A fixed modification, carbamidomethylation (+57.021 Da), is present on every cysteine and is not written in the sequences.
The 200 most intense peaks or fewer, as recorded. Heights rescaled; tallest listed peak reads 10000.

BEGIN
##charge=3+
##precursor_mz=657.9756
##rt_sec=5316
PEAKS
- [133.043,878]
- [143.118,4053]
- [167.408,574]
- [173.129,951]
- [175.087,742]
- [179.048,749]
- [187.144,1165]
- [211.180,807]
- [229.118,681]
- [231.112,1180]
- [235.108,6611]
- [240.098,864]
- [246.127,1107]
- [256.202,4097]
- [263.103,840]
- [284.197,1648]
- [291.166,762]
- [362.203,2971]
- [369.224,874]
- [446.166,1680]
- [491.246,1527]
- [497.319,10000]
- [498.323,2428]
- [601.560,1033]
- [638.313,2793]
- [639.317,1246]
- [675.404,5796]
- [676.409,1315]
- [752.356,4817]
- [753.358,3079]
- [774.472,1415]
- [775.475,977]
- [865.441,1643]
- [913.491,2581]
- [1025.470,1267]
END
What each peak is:
y4: 491.25
y4(2+): 246.13
y5 +F: 638.31
y6 +N: 752.36
y7 +I: 865.44
y8 +C: 1025.47
b2 +DF: 263.10
b4-18: 446.17
a2: 235.11
imm. C(cam): 133.04
y5 isotope: 639.32
y6 isotope: 753.36
Best match: DFNSLEQLCINFTNEK
Confidence: probable
Close rivals: nothing close
Modified residues: only the fixed ones
Chemical formula: C85H130N22O30S
Calculated monoisotopic mass: 1970.9044 Da
Mass error: +0.3 ppm
Bond coverage: 6 of 15
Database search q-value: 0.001
Measured neutral mass: 1970.905 Da
Termini: one end was not made by the enzyme

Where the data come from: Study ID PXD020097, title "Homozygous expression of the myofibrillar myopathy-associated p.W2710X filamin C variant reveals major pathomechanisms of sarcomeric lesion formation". The sample under study is from Mus musculus. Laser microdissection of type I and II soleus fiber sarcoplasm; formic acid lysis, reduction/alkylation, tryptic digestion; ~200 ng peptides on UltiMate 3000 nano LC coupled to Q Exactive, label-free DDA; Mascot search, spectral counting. Experimental condition: material: soleus muscle fiber sarcoplasm, laser-microdissected; extract: tryptic digest. Digestion enzyme: trypsin. Instrument = Q Exactive.